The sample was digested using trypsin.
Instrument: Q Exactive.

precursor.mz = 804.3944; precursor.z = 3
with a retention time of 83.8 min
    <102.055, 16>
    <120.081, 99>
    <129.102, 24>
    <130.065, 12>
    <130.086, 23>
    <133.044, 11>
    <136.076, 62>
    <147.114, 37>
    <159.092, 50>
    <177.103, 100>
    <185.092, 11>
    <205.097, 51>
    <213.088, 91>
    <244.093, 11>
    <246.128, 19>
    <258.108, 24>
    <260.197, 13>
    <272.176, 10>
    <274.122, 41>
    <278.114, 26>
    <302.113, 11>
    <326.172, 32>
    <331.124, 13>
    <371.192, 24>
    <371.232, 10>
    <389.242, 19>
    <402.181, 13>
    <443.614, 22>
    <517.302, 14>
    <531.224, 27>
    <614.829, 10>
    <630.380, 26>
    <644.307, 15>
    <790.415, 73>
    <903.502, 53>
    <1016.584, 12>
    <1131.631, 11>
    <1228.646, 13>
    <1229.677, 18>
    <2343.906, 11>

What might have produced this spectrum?
GFADWLYNESPDILC[+57.0215]LQEIK
ID confidence: 0.99

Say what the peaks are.
102.055 is E immonium, 120.081 is F immonium, 129.102 is y1-H2O, 130.086 is y1-NH3, 133.044 is C(cam) immonium, 136.076 is Y immonium, 147.114 is y1, 159.092 is W immonium, 177.103 is a2, 185.092 is internal-SP, 205.097 is b2, 213.088 is internal-PD, 244.093 is internal-NE, 246.128 is internal-LC[+57.0215]-CO, 258.108 is internal-QE, 260.197 is y2, 274.122 is internal-LC[+57.0215], 278.114 is internal-YN, 302.113 is internal-DW, 326.172 is internal-PDI, 331.124 is internal-NES, 371.192 is internal-LQE, 371.232 is y3-H2O, 389.242 is y3, 402.181 is internal-C[+57.0215]LQ, 517.302 is y4, 531.224 is internal-C[+57.0215]LQE, 614.829 is y10(2+), 630.380 is y5, 790.415 is y6, 903.502 is y7, 1016.584 is y8, 1228.646 is y10

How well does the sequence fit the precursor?
Calc. m/z 804.3911, error +4.1 ppm.

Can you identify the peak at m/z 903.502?
m/z 903.502: y7, the last 7 residues (LCLQEIK), charge 1+.

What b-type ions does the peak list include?
b2.

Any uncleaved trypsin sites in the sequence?
No, none.